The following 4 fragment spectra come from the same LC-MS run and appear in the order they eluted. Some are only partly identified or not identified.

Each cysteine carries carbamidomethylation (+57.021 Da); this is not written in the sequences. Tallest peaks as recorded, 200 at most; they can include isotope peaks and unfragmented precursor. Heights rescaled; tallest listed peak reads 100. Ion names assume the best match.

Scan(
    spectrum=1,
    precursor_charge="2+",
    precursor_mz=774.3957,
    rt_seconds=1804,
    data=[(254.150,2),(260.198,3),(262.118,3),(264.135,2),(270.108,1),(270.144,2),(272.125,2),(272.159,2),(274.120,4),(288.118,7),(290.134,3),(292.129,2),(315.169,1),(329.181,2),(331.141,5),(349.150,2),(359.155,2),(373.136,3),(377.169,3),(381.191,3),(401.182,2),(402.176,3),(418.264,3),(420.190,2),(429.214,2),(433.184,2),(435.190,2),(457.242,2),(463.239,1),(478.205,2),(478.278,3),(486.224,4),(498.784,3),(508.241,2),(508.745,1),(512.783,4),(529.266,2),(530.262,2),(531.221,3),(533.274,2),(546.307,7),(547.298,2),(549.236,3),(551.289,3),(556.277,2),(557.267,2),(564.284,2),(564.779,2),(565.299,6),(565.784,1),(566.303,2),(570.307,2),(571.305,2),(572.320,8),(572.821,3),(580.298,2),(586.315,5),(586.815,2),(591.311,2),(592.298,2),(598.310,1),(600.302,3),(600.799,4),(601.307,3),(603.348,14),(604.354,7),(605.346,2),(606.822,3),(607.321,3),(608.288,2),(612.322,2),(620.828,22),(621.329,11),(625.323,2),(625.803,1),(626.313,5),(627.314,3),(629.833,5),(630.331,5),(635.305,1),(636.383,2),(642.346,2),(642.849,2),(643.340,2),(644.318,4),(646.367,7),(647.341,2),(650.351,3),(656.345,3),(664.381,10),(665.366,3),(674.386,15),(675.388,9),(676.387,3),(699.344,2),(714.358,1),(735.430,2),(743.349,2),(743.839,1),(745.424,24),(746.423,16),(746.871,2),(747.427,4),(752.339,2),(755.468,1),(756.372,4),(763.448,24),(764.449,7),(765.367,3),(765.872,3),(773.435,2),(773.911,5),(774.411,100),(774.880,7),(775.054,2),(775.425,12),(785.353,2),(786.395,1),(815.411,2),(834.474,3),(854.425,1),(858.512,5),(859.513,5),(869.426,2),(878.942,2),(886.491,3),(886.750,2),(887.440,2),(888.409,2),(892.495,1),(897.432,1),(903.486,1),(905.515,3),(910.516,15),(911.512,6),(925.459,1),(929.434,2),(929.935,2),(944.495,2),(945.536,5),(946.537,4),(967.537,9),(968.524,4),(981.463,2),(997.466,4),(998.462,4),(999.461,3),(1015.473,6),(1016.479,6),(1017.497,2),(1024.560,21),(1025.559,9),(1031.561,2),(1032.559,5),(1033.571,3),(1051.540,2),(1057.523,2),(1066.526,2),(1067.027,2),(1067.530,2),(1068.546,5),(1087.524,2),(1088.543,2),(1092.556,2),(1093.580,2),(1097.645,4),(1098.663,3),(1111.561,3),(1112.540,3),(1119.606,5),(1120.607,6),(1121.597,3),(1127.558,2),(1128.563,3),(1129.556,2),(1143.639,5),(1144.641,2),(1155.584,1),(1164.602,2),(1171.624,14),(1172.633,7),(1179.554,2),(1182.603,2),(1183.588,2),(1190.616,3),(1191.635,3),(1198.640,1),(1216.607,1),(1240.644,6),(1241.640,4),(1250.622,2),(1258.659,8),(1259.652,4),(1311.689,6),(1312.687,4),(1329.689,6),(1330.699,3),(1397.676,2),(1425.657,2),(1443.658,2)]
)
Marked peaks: 290.134 [y3 +AEA] | 377.169 [y4 +S] | 785.353 [y8] | 478.278 [b5] | 664.381 [b7 +SV] | 763.448 [b8 +V] | 910.516 [b9 +F] | 967.537 [b10 +G] | 1024.560 [b11 +G] | 512.783 [b11++] | 1171.624 [b12 +F] | 586.315 [b12++] | 1258.659 [b13 +S] | 629.833 [b13++] | 1329.689 [b14 +A] | 272.125 [y3-H2O] | 359.155 [y4-H2O] | 547.298 [b6-H2O] | 646.367 [b7-H2O] | 892.495 [b9-H2O] | 1240.644 [b13-H2O] | 620.828 [b13-H2O++] | 1311.689 [b14-H2O] | 656.345 [b14-H2O++] | 636.383 [a7] | 1143.639 [a12] | 262.118 [int. FGG] | 270.108 [int. SAE-H2O] | 274.120 [int. GFS-H2O] | 288.118 [int. SAE] | 292.129 [int. GFS] | 349.150 [int. GGFS] | 435.190 [int. FSAE] | 586.815 [b12++ 13C] | 621.329 [b13-H2O++ 13C] | 630.331 [b13++ 13C] | 764.449 [b8 13C] | 911.512 [b9 13C] | 1025.559 [b11 13C] | 1144.641 [a12 13C] | 1172.633 [b12 13C] | 1241.640 [b13-H2O 13C] | 1259.652 [b13 13C] | 1312.687 [b14-H2O 13C] | 1330.699 [b14 13C]
Top candidate: IGAVHSVVFGGFSAEA
Est. probability: 99%
Mods: none
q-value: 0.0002

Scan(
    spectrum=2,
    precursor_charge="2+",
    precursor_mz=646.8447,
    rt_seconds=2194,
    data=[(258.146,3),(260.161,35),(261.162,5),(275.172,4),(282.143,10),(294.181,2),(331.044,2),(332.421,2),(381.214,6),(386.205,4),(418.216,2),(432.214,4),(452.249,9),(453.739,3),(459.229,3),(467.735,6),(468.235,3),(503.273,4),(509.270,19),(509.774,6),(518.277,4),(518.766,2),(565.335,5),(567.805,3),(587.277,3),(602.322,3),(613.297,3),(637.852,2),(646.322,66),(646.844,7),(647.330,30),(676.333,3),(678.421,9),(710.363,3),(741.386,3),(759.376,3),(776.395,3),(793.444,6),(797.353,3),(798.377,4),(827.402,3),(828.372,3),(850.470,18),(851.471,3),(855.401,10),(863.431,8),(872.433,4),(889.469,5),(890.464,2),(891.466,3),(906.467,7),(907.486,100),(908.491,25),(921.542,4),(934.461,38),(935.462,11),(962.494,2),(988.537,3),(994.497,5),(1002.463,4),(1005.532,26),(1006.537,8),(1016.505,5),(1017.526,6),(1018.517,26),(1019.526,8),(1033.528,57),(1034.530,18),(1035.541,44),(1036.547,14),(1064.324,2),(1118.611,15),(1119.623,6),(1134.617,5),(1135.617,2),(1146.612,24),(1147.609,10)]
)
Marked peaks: none
Top candidate: unassigned

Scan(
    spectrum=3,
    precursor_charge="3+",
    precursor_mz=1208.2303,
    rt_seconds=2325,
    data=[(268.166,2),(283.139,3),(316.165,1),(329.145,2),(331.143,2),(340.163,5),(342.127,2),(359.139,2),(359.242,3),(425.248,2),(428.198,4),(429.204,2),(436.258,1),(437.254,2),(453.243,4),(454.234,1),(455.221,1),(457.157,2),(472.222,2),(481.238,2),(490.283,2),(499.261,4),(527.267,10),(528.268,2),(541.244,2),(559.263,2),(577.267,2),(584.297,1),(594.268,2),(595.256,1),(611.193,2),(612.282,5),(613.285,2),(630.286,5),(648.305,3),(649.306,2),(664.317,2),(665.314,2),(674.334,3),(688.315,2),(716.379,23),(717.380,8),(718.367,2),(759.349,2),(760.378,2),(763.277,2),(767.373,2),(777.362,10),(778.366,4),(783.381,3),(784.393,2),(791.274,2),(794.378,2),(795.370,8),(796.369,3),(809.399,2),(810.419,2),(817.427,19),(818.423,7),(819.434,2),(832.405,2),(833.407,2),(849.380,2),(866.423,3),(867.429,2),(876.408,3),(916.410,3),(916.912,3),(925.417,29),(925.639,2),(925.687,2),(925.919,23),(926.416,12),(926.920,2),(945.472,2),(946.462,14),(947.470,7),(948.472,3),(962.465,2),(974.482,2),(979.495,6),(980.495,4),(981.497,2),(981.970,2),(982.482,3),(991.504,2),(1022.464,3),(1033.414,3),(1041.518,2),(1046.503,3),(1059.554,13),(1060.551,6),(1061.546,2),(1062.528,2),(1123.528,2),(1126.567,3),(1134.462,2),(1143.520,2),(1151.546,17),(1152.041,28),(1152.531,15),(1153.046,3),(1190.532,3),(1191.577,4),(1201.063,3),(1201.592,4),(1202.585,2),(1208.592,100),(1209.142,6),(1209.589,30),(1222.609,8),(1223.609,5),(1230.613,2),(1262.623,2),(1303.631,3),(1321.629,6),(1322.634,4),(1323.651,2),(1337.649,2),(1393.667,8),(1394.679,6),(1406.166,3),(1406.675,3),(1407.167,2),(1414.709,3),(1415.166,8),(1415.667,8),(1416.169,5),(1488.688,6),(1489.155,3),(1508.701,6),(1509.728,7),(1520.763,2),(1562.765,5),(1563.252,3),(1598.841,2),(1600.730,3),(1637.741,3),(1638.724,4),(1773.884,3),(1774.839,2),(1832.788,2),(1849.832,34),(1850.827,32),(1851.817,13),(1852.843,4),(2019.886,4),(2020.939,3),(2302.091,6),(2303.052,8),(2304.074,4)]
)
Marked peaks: 359.242 [y3 +LAR] | 490.283 [y4 +M] | 716.379 [y6 +PE] | 817.427 [y7 +T] | 946.462 [y8 +E] | 1059.554 [y9 +L] | 1222.609 [y10 +Y] | 1393.667 [y12 +GN] | 1508.701 [y13 +N[Deamidated]] | 1637.741 [y14 +E] | 1849.832 [y16 +PD] | 925.417 [y16++] | 981.970 [y17++ +L] | 2302.091 [y21] | 1151.546 [y21++] | 1201.063 [y22++ +V] | 577.267 [b6] | 648.305 [b7 +A] | 795.370 [b8 +F] | 991.504 [b10 +PV] | 1062.528 [b11 +A] | 1321.629 [b13 +CV] | 1773.884 [b18] | 1832.788 [y16-NH3] | 916.410 [y16-H2O++] | 1406.166 [y26-NH3++] | 472.222 [b5-H2O] | 559.263 [b6-H2O] | 630.286 [b7-H2O] | 777.362 [b8-H2O] | 1303.631 [b13-H2O] | 767.373 [a8] | 268.166 [int. PVA] | 283.139 [int. PNA] | 316.165 [int. AFP] | 331.143 [int. VAC] | 340.163 [int. PNAG] | 428.198 [int. PVAC] | 453.243 [int. PNAGL] | 457.157 [int. PDEN[Deamidated]] | 527.267 [int. PVACV] | 429.204 [int. PVAC 13C] | 528.268 [int. PVACV 13C] | 649.306 [b7 13C] | 717.380 [y6 13C] | 778.366 [b8-H2O 13C] | 796.369 [b8 13C] | 818.423 [y7 13C] | 819.434 [y7 13C2] | 916.912 [y16-H2O++ 13C] | 925.919 [y16++ 13C] | 926.416 [y16++ 13C2] | 926.920 [y16++ 13C3] | 947.470 [y8 13C] | 948.472 [y8 13C2] | 1060.551 [y9 13C] | 1061.546 [y9 13C2] | 1152.041 [y21++ 13C] | 1223.609 [y10 13C] | 1322.634 [b13 13C] | 1394.679 [y12 13C] | 1406.675 [y26-NH3++ 13C] | 1407.167 [y26-NH3++ 13C2] | 1850.827 [y16 13C] | 1851.817 [y16 13C2]
Top candidate: SLASMSAFPVACVPNAGLPDEN[Deamidated]GNYLETPEMLAR
Est. probability: 90%
Not ruled out: SLASMSAFPVACVPNAGLPDENGN[Deamidated]YLETPEMLAR (prob. 10%)
Same sequence; the site is what is uncertain.
Mods: deamidation on N22

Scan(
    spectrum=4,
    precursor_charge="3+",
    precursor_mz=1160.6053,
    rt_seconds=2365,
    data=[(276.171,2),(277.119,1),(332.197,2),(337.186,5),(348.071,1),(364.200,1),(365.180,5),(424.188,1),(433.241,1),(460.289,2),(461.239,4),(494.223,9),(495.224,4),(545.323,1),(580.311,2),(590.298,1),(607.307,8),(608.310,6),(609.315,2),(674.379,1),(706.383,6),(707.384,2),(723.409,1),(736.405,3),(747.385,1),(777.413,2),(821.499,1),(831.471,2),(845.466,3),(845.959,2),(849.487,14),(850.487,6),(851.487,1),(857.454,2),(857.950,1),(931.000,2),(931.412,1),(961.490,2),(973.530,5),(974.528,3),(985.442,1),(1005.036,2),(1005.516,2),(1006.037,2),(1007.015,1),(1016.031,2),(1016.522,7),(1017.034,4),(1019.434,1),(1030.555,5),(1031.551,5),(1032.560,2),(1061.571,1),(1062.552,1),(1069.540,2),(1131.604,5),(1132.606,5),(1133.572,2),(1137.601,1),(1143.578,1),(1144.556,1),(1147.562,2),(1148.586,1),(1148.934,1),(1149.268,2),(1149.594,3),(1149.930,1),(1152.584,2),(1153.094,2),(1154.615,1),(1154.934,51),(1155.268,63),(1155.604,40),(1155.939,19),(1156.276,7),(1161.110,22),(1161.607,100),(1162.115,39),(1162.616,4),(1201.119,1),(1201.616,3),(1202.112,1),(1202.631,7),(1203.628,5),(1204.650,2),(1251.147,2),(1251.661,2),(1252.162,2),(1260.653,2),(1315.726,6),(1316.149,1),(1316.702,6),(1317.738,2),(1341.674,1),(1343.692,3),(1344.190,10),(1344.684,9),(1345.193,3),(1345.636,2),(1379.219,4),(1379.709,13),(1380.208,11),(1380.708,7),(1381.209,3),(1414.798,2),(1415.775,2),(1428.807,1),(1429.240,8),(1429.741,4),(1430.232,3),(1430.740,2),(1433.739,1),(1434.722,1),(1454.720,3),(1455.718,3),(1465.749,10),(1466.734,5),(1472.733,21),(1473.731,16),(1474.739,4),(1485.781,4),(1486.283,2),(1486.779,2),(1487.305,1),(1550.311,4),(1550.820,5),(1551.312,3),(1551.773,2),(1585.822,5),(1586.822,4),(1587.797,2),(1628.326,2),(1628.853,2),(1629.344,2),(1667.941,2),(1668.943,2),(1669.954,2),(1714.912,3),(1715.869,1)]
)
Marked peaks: 276.171 [y2 +TR] | 460.289 [y4 +AL] | 973.530 [y9] | 1030.555 [y10 +G] | 1131.604 [y11 +T] | 1202.631 [y12 +A] | 1315.726 [y13 +I] | 1414.798 [y14 +V] | 1667.941 [y17 +GPV] | 1005.036 [y20++ +PED] | 1061.571 [y21++ +L] | 1201.119 [y23++ +E[Cation:Na]Q] | 1343.692 [y26++ +GEV] | 1379.219 [y27++ +A] | 723.409 [b7] | 364.200 [b4-H2O] | 365.180 [b4-NH3] | 494.223 [b5-NH3] | 607.307 [b6-NH3] | 706.383 [b7-NH3] | 777.413 [b8-NH3] | 1062.552 [b11-NH3] | 1454.720 [b14-NH3] | 1551.773 [b15-NH3] | 1154.615 [p-H2O+++] | 1154.934 [p-NH3+++] | 495.224 [b5-NH3 13C] | 608.310 [b6-NH3 13C] | 609.315 [b6-NH3 13C2] | 707.384 [b7-NH3 13C] | 974.528 [y9 13C] | 1031.551 [y10 13C] | 1032.560 [y10 13C2] | 1132.606 [y11 13C] | 1155.268 [p-NH3+++ 13C] | 1155.604 [p-NH3+++ 13C2] | 1155.939 [p-NH3+++ 13C3] | 1201.616 [y23++ 13C] | 1202.112 [y23++ 13C2] | 1203.628 [y12 13C] | 1455.718 [b14-NH3 13C] | 1668.943 [y17 13C] | 1669.954 [y17 13C2]
Top candidate: QPGVELVAGEVEQLPEDGPVVIATGPLTSDALTR with a sodium ion in place of a proton (+21.982 Da) (unlocalised)
Est. probability: 40%

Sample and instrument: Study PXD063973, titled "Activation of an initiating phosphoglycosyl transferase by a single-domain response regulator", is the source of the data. The sample was obtained from Myxococcus xanthus DK 1622. Digestion: trypsin. Fragmentation by HCD; spectra measured on Orbitrap Exploris 480.